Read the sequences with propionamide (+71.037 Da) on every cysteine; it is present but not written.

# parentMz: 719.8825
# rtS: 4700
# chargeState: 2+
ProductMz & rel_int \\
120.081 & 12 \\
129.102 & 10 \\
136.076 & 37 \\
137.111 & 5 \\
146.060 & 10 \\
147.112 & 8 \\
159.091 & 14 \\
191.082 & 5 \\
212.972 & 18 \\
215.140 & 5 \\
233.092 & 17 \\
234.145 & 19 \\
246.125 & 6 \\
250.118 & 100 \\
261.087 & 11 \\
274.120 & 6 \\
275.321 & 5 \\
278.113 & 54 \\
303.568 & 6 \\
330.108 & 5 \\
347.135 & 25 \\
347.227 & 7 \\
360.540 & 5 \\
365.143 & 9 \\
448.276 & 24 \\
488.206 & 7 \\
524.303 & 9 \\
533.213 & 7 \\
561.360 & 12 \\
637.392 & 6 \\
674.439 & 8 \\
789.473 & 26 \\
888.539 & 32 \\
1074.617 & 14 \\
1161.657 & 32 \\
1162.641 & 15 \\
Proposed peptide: NYSWVDIITISK (very strong)
Precursor error: +0.0 ppm; Share of listed intensity explained: 79%; Backbone bonds with an ion: 10 of 11; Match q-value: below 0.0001; From protein: Acireductone dioxygenase (ADI1, Q3ZBL1); Residues: 60-71; Species: Bos taurus; Order not fixed by the main ion series: N1-Y2
Labelled peaks: 147.112 [y1] | 234.145 [y2] | 347.227 [y3] | 448.276 [y4] | 561.360 [y5] | 674.439 [y6] | 789.473 [y7] | 888.539 [y8] | 1074.617 [y9] | 1161.657 [y10] | 278.113 [b2] | 365.143 [b3] | 129.102 [y1-H2O] | 261.087 [b2-NH3] | 347.135 [b3-H2O] | 533.213 [b4-H2O] | 250.118 [a2] | 215.140 [IT internal] | 246.125 [SW-CO internal] | 274.120 [SW internal] | 136.076 [immonium Y] | 159.091 [immonium W]

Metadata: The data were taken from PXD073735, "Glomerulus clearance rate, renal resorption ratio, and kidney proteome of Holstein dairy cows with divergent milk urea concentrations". The sample was obtained from Bos taurus. Conditions of this sample: strain: German Holstein; material: kidney cortex and medulla; medium: total mixed ration, 15% crude protein. The proteins were cleaved with trypsin. Instrument: Q Exactive HF.